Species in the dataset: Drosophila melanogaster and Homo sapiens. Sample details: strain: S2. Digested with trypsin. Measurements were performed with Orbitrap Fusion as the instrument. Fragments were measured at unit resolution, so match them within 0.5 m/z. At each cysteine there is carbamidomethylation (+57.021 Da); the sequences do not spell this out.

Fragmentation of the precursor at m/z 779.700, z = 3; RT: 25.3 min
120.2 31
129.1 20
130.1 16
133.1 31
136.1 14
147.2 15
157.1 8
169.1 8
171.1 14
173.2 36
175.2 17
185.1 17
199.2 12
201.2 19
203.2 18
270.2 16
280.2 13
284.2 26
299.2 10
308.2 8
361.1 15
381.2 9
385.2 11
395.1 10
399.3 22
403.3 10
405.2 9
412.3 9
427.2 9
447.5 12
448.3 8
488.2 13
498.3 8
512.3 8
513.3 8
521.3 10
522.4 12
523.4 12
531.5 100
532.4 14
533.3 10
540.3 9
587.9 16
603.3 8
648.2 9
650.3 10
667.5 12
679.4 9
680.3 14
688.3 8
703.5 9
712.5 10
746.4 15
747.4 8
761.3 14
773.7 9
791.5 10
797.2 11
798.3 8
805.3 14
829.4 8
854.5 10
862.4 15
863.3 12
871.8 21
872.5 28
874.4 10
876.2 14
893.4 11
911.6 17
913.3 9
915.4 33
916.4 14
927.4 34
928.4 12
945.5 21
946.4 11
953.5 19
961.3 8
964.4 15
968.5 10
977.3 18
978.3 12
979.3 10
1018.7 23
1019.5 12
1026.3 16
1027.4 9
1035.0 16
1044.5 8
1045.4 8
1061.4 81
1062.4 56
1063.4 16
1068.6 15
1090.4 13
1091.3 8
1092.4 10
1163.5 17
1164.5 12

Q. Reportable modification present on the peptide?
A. Yes, the peptide is modified: oxidation on M20.

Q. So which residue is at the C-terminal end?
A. Lysine (K).

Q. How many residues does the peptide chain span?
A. A total of 21 residues.

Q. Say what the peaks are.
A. 120.2 = Imm-F, 129.1 = y(1)-H2O, 147.2 = y(1), 173.2 = a(2), 201.2 = b(2), 361.1 = b(3), 488.2 = y(4), 603.3 = y(5), 805.3 = y(7), 876.2 = y(8), 893.4 = b(8), 915.4 = y(17)++, 977.3 = y(9), 978.3 = y(9) M+1, 1090.4 = y(10), 1091.3 = y(10) M+1

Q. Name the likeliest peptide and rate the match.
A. SLCFSPNSQLLLTASDDGHM(ox)K
ID confidence: firm, 98%

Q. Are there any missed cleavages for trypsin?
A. No.